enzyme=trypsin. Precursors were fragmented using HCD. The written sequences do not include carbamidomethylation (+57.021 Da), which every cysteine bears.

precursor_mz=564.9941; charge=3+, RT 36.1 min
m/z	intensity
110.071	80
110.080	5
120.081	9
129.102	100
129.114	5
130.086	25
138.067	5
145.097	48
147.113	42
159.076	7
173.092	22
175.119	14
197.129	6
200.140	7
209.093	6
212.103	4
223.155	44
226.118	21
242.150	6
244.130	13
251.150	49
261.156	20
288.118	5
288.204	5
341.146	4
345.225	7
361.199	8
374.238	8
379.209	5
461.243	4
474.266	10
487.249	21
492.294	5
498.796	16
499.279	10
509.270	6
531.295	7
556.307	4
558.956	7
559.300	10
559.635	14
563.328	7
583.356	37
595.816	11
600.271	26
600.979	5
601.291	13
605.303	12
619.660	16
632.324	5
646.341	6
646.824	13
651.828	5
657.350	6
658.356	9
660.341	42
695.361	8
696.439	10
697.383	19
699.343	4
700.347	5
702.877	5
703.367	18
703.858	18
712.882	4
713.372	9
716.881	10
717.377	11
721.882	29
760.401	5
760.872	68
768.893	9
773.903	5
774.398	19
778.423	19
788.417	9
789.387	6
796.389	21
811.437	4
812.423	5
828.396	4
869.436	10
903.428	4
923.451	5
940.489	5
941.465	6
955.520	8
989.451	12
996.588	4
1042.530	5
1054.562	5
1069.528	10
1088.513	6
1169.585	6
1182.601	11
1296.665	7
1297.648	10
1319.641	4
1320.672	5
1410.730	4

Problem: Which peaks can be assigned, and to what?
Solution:
- 147.113: y1 +K
- 487.249: y4 +PNE
- 244.130: y4²⁺
- 697.383: y6 +PI
- 812.423: y7 +D
- 869.436: y8 +G
- 583.356: b5
- 696.439: b6 +I
- 996.588: b9 +KGD
- 498.796: b9²⁺
- 129.102: y1-H2O
- 130.086: y1-NH3
- 120.081: b2-NH3²⁺
- 129.114: imm R

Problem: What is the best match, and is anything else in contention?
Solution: VRLVDIKGDPIPNEK
Confidence in the match: 98%
Probably mixed in: TADLTRDSEVMEVAR/3 at m/z 564.94, with b2 173.092, y1 175.119, b3 288.118, y3 345.225, y4 474.266, b6 658.356, b9 989.451